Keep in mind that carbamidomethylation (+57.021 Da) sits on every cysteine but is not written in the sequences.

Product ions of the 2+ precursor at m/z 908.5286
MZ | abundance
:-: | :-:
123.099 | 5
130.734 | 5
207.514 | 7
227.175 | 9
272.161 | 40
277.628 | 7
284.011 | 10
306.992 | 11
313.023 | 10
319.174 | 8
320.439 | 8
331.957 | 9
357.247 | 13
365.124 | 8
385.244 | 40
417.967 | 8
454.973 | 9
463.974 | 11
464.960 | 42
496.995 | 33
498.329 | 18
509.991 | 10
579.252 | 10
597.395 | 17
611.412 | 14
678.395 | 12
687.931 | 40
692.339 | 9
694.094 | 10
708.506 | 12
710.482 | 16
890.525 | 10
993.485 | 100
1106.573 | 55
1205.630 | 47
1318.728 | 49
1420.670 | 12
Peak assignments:
319.174 → y3+
579.252 → y5+
692.339 → y6+
993.485 → y9+
1106.573 → y10+
1205.630 → y11+
1318.728 → y12+
272.161 → b3+
385.244 → b4+
498.329 → b5+
611.412 → b6+
710.482 → b7+
357.247 → a4+
227.175 → LL internal
Likeliest peptide: TGLLIIVLGMILMEGSR 99%
Elemental formula: C81H146N20O22S2 | Monoisotopic mass: 1815.0362 Da | Matched intensity: 58% | Protein: Melanoma-associated antigen 8 (MAGEA8, P43361) | Residues: 202-218 | Species: Homo sapiens | Observed mass: 1815.043 Da

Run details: Sample from Homo sapiens. Cleavage enzyme: trypsin. The spectra were recorded with HCD fragmentation.